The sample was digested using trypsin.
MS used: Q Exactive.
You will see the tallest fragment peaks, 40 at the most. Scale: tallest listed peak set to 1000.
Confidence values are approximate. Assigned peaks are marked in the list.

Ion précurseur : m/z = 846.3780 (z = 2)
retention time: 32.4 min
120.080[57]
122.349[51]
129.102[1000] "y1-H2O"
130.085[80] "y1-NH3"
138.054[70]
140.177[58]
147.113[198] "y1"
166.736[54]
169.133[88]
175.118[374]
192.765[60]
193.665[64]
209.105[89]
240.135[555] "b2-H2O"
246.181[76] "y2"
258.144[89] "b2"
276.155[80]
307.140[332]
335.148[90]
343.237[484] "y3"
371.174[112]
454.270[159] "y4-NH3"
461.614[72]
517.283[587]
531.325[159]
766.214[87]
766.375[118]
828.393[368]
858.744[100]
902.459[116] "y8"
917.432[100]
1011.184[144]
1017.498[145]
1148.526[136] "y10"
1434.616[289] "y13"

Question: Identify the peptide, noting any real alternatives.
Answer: EKGNDMDSTQDQPVK (prob. 99%)

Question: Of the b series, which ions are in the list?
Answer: b2.

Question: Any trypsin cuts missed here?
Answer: 1 in total, after K2.

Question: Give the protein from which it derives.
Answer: Glycylpeptide N-tetradecanoyltransferase 1 (Nmt1, Q8K1Q0), residues 66 to 80.